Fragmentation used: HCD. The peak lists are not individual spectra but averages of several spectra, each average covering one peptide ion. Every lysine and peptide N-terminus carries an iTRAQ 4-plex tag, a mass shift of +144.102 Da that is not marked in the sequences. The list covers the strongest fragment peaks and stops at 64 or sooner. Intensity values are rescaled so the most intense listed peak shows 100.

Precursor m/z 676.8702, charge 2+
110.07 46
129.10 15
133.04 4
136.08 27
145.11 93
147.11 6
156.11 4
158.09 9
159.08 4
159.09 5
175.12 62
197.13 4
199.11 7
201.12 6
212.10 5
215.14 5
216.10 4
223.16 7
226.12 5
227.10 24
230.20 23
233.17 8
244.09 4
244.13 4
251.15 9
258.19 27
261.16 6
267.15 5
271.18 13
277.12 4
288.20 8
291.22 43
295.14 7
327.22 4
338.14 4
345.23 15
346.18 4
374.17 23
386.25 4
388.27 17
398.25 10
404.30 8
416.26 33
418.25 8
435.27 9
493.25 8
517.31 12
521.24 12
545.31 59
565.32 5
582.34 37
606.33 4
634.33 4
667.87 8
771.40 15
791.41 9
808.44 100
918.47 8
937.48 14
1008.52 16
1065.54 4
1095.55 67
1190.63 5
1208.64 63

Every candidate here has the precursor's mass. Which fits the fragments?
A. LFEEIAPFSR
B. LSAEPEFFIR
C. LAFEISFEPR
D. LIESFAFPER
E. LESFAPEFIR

B. Matched b and y ions by option: 3 for A, 15 for B, 3 for C, 3 for D and 7 for E.

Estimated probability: 99%
Fragment annotation: whole tag 145.11 | y1-NH3 158.09 | internal-SA 159.08 | y1 175.12 | internal-EP-CO 199.11 | internal-EP 227.10 | a1 230.20 | internal-FI-CO 233.17 | b1 258.19 | internal-FI 261.16 | internal-FF-CO 267.15 | y2-NH3 271.18 | internal-EF 277.12 | y2 288.20 | internal-FF 295.14 | b2-H2O 327.22 | b2 345.23 | internal-PEF 374.17 | a3 388.27 | b3-H2O 398.25 | b3 416.26 | y3-NH3 418.25 | y3 435.27 | a4 517.31 | internal-PEFF 521.24 | b4 545.31 | y4-NH3 565.32 | y4 582.34 | internal-PEFFI 634.33 | prec-H2O^2 667.87 | b6 771.40 | y6-NH3 791.41 | y6 808.44 | b7 918.47 | y7 937.48 | y8 1008.52 | b8 1065.54 | y9 1095.55